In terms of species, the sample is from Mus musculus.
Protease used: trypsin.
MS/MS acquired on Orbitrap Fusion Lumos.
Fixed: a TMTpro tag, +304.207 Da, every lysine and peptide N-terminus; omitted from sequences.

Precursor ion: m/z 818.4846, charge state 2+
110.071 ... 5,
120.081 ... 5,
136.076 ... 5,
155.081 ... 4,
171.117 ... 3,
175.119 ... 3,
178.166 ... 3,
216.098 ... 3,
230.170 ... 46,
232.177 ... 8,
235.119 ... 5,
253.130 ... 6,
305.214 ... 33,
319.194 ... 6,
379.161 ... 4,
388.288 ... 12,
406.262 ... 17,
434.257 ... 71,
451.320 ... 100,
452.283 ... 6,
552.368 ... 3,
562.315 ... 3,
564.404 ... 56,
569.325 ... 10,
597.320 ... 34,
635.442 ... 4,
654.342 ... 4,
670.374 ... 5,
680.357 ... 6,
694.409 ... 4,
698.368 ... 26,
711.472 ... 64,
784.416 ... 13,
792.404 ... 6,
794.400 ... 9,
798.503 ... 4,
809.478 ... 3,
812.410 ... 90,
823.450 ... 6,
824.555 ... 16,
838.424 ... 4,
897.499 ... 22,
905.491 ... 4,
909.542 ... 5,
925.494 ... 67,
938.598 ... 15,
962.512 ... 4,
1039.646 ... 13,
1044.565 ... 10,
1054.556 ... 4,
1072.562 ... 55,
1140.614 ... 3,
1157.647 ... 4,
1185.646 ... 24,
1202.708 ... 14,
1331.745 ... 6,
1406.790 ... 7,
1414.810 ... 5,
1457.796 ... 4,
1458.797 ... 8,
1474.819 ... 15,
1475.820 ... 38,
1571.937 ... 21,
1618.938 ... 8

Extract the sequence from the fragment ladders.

From precursor m/z 818.4846 and charge 2+, the neutral mass comes to 1634.955 Da.

y ladder (C-terminus first), start = water + proton (19.018):
y1 451.320: +432.302 = K(+304.21)
y2 564.404: +113.084 = L/I
y3 711.472: +147.068 = F
y4 824.555: +113.083 = L/I
y5 938.598: +114.043 = N
y6 1039.646: +101.048 = T
y7 1202.708: +163.062 = Y
How far from the last y ion to MH+? 433.25 = E with the terminal +304.21

b ladder, read from the N-terminal end, beginning with a proton (1.007):
b1 434.257: +433.250 = E with the terminal +304.21
b2 597.320: +163.063 = Y
b3 698.368: +101.048 = T
b4 812.410: +114.042 = N
b5 925.494: +113.084 = L/I
b6 1072.562: +147.068 = F
b7 1185.646: +113.084 = L/I
Mass difference, last b ion to MH+ minus H2O: 432.31 = K(+304.21)

Matched to EYTNIFLK, 1634.953 Da calc. Note that the steps do not separate L from I.

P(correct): 99%
Identified fragments: 120.081 immonium F; 136.076 immonium Y; 216.098 int TN; 305.214 cleaved tag; 379.161 int YTN; 406.262 a1; 434.257 b1; 451.320 y1; 564.404 y2; 569.325 a2; 597.320 b2; 670.374 a3; 680.357 b3-H2O; 698.368 b3; 711.472 y3; 784.416 a4; 794.400 b4-H2O; 809.478 parent-H2O(2+); 812.410 b4; 824.555 y4; 897.499 a5; 925.494 b5; 938.598 y5; 1039.646 y6; 1044.565 a6; 1054.556 b6-H2O; 1072.562 b6; 1157.647 a7; 1185.646 b7; 1202.708 y7